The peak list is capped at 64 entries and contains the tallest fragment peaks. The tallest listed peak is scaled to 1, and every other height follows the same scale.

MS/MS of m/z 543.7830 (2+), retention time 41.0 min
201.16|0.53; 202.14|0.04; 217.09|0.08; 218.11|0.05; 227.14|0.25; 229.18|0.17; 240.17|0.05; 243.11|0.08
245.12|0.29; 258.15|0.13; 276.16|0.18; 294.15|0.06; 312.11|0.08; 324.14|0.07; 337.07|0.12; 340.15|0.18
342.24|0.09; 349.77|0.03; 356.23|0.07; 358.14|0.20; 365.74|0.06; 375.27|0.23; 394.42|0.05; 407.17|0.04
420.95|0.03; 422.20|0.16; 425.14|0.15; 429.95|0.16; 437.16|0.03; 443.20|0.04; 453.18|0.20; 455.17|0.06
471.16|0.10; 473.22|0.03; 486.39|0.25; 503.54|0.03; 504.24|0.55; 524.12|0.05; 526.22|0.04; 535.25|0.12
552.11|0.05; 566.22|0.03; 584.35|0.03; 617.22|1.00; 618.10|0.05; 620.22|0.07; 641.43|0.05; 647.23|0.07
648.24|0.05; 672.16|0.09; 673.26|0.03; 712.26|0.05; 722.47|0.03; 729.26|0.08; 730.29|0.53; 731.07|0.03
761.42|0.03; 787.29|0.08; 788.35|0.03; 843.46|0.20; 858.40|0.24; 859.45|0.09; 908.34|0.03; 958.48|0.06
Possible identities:
#1 DIADHIGFAK (99%)
Modified residues: none
Chemical formula: C49H75N13O15
Intensity explained: 24%
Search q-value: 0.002
Protein match: NADPH dehydrogenase (namA, P54550)
Location: 227-236
Organism: Bacillus subtilis
Specificity: one end was not made by the enzyme
Residues whose order the peaks leave open: D4-H5, G7-F8, A9-K10
Peaks accounted for: 201.16 (a2+); 486.39 (y9++); 858.40 (y8+); 229.18 (b2+); 429.95 (y8++); 422.20 (y4+); 535.25 (y5+); 859.45 (y8+ 13C); 787.29 (y7+); 647.23 (b6-H2O+); 552.11 (b5+); 218.11 (y2+); 788.35 (y7+ 13C)

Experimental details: Sample from Bacillus subtilis subsp. subtilis NCIB 3610 = ATCC 6051 = DSM 10. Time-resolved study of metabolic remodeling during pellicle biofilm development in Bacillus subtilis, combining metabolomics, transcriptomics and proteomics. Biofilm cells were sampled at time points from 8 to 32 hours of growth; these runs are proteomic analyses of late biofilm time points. The sample: strain: NCIB 3610; material: pellicle biofilm cells; time: 32 h. The peptides come from proteins digested with trypsin. Ions fragmented via HCD. Fragment masses are of low resolution, good to about 0.5 m/z.